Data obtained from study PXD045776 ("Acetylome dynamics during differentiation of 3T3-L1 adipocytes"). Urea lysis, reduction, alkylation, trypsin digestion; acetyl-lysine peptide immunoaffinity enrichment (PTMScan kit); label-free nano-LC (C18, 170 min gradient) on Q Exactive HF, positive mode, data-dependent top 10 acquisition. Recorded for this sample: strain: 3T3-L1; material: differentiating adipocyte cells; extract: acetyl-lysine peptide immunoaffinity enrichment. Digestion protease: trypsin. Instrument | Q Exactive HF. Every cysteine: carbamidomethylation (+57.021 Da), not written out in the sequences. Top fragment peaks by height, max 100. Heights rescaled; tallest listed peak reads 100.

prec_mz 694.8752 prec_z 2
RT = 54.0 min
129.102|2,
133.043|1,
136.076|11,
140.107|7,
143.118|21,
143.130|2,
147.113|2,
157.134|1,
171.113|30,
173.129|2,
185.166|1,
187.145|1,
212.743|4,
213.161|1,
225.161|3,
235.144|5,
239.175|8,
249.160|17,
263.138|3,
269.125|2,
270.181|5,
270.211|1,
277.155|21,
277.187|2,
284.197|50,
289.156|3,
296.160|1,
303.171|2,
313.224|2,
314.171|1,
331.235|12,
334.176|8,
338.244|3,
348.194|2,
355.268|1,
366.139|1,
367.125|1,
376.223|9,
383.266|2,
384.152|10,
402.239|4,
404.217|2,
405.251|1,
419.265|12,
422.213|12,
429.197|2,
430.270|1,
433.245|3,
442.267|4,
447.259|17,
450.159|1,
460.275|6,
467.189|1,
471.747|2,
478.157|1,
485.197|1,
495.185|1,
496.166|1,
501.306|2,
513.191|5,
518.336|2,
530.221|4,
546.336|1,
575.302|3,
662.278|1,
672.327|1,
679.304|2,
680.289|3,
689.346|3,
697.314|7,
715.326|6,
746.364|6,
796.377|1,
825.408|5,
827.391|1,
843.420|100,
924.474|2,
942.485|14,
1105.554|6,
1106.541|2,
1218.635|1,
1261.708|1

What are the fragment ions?
129.102	y1-H2O
136.076	immonium Y
143.118	a2
147.113	y1
171.113	b2
185.166	int. VL-CO
213.161	int. VL
235.144	int. YV-CO
249.160	int. LY-CO
263.138	int. YV
269.125	int. PGN
277.155	int. LY
284.197	b3
296.160	int. EK(+56.03)-H2O
313.224	y2-H2O
314.171	int. EK(+56.03)
331.235	y2
376.223	int. VLY
384.152	int. PGND
419.265	a4
422.213	y7^2
429.197	int. DEK(+56.03)
442.267	y3-H2O
447.259	b4
460.275	y3
471.747	y8^2
513.191	int. PGNDE
575.302	y4
689.346	y5
697.314	int. PGNDEK(+56.03)
746.364	y6
825.408	y7-H2O
843.420	y7
924.474	y8-H2O
942.485	y8
1105.554	y9
1218.635	y10

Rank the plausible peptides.
AVLYVPGNDEK(+56.03)K
Match probability: 0.90

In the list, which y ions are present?
y1, y2, y3, y4, y5, y6, y7, y8, y9 and y10.

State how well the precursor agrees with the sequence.
Against the calculated m/z of 694.8746, the error is +0.8 ppm.

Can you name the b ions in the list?
b2, b3 and b4.